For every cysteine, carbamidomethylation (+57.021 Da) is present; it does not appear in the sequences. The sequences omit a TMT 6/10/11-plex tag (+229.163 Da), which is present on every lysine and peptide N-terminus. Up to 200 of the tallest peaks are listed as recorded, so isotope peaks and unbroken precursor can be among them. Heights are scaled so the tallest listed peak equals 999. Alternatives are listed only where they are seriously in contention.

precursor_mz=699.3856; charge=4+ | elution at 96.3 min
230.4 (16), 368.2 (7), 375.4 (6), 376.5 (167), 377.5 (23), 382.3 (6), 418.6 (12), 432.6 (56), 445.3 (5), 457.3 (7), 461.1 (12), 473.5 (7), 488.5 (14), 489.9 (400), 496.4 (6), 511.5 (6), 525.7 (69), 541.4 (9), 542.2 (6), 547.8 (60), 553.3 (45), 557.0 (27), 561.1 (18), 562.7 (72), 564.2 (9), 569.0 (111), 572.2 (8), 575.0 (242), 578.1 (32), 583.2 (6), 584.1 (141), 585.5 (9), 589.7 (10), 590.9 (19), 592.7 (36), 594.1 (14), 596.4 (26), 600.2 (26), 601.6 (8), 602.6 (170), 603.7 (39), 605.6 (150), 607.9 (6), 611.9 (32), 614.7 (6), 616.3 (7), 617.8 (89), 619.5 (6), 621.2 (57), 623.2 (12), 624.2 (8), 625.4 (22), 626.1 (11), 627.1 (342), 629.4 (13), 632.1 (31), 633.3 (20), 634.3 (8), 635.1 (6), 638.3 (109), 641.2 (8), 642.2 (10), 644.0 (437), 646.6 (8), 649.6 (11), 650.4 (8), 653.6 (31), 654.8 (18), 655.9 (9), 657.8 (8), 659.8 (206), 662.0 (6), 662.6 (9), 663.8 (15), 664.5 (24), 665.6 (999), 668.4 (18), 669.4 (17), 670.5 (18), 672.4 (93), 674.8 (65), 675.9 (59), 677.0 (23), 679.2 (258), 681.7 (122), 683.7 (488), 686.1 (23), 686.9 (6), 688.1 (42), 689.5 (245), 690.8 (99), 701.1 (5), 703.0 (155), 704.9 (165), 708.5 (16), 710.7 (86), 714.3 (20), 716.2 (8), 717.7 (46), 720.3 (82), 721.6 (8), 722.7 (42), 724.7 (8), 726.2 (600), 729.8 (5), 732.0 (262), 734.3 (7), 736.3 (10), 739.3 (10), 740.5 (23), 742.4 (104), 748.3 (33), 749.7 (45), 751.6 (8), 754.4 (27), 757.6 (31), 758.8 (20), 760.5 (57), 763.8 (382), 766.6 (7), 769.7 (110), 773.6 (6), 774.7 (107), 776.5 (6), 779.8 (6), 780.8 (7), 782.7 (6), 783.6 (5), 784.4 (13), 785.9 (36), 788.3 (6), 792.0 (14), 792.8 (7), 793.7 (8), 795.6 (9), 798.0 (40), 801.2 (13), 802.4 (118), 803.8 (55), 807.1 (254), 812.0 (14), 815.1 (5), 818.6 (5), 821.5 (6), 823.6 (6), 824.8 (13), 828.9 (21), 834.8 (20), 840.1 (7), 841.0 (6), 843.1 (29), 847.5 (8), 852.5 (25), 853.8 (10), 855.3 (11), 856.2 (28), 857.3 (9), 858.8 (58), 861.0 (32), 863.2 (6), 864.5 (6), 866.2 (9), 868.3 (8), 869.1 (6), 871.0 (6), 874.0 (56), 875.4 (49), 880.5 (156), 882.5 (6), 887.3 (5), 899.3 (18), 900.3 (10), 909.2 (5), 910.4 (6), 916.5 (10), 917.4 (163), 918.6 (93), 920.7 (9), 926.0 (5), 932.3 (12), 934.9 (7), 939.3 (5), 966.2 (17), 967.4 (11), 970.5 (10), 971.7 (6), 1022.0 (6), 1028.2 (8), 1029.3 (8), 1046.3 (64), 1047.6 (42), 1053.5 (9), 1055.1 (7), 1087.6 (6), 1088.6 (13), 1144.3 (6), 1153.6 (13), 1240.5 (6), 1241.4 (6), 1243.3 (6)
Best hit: FKEGEVTTM[Oxidation]NHEDLSLLK
Match probability: 0.99
Modified residues: oxidation on M9
Elemental formula: C115[13C]12H207N26[15N]3O38S
Mass error: -2.1 ppm
Bond coverage: 8 of 17
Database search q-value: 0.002
Labelled peaks: 376.5 -> y1, 602.6 -> y3, 689.5 -> y4, 802.4 -> y5, 917.4 -> y6, 575.0 -> b6²⁺, 749.7 -> b9²⁺, 627.1 -> b12³⁺, 703.0 -> b14³⁺, 732.0 -> b15³⁺, 769.7 -> b16³⁺, 377.5 -> y1 isotope, 603.7 -> y3 isotope

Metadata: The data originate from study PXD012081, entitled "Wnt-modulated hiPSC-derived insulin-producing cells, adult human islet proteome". The sample was prepared from Homo sapiens. Conditions of this sample: run type: fraction series; material: hiPSC-derived pancreatic endocrine cells and adult pancreatic islets (mixed in TMT pool); extract: basic pH reversed-phase peptide fraction. Enzymatic digestion was performed using trypsin. The mass spectrometer used was Orbitrap Fusion, with CID as the fragmentation method. Fragment m/z values are accurate only to about 0.5.